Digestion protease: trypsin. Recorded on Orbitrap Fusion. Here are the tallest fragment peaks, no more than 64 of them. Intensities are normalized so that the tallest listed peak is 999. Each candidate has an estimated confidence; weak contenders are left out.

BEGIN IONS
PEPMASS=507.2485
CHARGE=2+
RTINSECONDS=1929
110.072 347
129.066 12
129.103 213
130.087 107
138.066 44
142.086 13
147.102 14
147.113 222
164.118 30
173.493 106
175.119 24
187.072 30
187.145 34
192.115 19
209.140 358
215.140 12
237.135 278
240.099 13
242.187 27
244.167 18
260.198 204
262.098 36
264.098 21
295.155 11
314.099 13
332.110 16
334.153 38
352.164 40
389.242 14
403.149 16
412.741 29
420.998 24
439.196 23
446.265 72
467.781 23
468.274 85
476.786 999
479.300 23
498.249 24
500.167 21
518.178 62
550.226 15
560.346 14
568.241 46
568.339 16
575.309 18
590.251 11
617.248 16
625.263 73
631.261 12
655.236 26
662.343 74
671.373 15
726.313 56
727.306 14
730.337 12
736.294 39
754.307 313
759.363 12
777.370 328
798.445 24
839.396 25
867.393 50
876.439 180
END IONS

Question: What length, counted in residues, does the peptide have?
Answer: Residues: 9.

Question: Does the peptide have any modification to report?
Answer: None.

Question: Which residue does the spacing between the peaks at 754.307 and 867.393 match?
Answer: A gap of 113.086 fits leucine or isoleucine (L/I), residue mass 113.084.

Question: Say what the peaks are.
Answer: 147.113: y1+, 260.198: y2+, 389.242: y3+, 446.265: y4+, 575.309: y5+, 662.343: y6+, 777.370: y7+, 876.439: y8+, 237.135: b2+, 352.164: b3+, 439.196: b4+, 568.241: b5+, 625.263: b6+, 754.307: b7+, 867.393: b8+, 129.103: y1-H2O+, 130.087: y1-NH3+, 242.187: y2-H2O+, 759.363: y7-H2O+, 334.153: b3-H2O+, 550.226: b5-H2O+, 736.294: b7-H2O+, 209.140: a2+, 726.313: a7+, 839.396: a8+, 498.249: precursor-H2O++, 187.072: int(EG), 314.099: int(DSE-H2O), 332.110: int(DSE), 403.149: int(SEGE), 110.072: Imm-H

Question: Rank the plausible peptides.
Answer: {"HVDSEGEIK": "99%"}

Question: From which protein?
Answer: Biotin--protein ligase (HLCS, P50747), residues 406 to 414.

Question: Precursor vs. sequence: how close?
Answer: Taking 507.2485 as the calculated m/z, the error equals -0.1 ppm.

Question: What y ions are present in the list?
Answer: y1, y2, y3, y4, y5, y6, y7 and y8.

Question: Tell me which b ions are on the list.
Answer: b2, b3, b4, b5, b6, b7 and b8.